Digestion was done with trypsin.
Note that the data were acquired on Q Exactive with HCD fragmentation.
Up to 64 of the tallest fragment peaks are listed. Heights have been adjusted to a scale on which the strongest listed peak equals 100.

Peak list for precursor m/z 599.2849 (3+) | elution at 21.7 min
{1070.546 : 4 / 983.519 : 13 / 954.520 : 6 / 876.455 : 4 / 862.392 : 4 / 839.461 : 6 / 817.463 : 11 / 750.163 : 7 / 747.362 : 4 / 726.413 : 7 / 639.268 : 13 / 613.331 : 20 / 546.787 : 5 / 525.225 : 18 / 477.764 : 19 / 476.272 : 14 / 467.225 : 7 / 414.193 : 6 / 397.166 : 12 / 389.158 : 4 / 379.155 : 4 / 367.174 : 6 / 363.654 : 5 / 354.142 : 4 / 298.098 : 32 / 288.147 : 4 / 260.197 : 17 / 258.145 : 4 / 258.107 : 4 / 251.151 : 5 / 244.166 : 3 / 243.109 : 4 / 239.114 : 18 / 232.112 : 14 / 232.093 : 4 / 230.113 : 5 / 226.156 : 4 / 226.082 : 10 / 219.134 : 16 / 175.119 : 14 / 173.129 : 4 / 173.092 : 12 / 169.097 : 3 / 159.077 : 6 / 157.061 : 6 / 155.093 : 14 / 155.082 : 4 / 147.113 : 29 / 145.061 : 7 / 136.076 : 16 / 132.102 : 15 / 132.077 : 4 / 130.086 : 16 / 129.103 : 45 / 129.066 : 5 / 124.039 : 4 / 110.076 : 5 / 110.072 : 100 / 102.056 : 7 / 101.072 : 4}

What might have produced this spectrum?
HC[Carbamidomethyl]VQNSSGAELHSELK, 0.99

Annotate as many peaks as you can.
{"immonium Q": 101.072, "immonium E": 102.056, "immonium H": 110.072, "int(GA)": 129.066, "y1-H2O+": 129.103, "y1-NH3+": 130.086, "int(SG)": 145.061, "y1+": 147.113, "int(SSG)": 232.093, "int(QN)": 243.109, "int(LH)": 251.151, "int(GAE)": 258.107, "y2+": 260.197, "b2+": 298.098, "int(HSE)": 354.142, "b6++": 363.654, "b3-H2O+": 379.155, "b3+": 397.166, "int(ELHS)": 467.225, "y4+": 476.272, "b4+": 525.225, "y5+": 613.331, "b5+": 639.268, "y6+": 726.413, "y9+": 983.519, "y10+": 1070.546}

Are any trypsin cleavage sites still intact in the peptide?
No missed cleavages.